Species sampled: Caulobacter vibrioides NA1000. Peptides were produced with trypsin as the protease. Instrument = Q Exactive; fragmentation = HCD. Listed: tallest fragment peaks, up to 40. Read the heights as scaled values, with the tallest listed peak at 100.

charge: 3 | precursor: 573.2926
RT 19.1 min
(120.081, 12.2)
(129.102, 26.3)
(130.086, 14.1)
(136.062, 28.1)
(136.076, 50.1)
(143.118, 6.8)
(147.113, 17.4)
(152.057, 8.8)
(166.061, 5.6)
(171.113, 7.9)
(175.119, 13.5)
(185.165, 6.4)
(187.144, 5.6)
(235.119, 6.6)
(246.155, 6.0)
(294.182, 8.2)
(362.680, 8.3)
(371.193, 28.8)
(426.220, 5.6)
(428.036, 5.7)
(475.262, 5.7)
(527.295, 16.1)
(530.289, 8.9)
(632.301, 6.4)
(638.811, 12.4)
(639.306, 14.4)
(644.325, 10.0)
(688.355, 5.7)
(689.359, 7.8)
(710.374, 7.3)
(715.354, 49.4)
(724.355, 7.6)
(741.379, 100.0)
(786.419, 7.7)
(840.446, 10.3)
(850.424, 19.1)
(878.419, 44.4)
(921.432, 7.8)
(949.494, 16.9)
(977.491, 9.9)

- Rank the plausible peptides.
  RVAAEMGYVPNHFAR
Match confidence: 99%

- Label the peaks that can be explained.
  b2-NH3 2+ (120.081), imm(Y) (136.076), int VA-CO (143.118), int VA (171.113), y1 (175.119), y2 (246.155), y6-NH3 2+ (362.680), y6 2+ (371.193), b5 (527.295), y4 (530.289), y5 (644.325), b7 (715.354), y6-NH3 (724.355), y6 (741.379), y7 (840.446), a8 (850.424), b8 (878.419), a9 (949.494), b9 (977.491)

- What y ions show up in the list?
  y1, y2, y4, y5, y6 and y7.

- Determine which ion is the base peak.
  The m/z 741.379 peak is y6, meaning the last 6 residues (PNHFAR), charge 1+.